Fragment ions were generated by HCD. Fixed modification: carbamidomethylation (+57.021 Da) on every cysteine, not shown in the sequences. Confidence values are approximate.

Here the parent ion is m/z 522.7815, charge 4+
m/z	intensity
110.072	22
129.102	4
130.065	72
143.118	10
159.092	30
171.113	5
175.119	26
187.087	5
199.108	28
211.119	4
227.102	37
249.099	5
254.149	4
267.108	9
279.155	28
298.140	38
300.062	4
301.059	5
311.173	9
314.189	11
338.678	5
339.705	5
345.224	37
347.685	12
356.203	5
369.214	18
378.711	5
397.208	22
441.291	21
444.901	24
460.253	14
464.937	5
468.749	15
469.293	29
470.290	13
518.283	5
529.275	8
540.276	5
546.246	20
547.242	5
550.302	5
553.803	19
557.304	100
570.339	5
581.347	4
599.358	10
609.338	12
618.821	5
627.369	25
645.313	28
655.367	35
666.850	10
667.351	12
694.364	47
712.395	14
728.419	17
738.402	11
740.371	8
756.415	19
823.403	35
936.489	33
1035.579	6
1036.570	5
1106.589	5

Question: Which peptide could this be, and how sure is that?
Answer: VKAGLWTPEAVIEHPDAVR (prob. 90%)

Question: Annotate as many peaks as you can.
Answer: 110.072: imm. H | 143.118: int(GL-CO) | 159.092: imm. W | 171.113: int(GL) | 175.119: y1 | 199.108: int(TP) | 227.102: int(PE) | 249.099: int(EH-H2O) | 267.108: int(EH) | 279.155: y5²⁺ | 298.140: int(PEA) | 338.678: y6-H2O²⁺ | 345.224: y3 | 347.685: y6²⁺ | 397.208: int(PEAV) | 444.901: y12³⁺ | 460.253: y4 | 468.749: y8²⁺ | 518.283: y9²⁺ | 540.276: y5-NH3 | 553.803: y10²⁺ | 557.304: y5 | 666.850: y12²⁺ | 667.351: y12²⁺ iso1 | 694.364: y6 | 823.403: y7 | 936.489: y8 | 1106.589: y10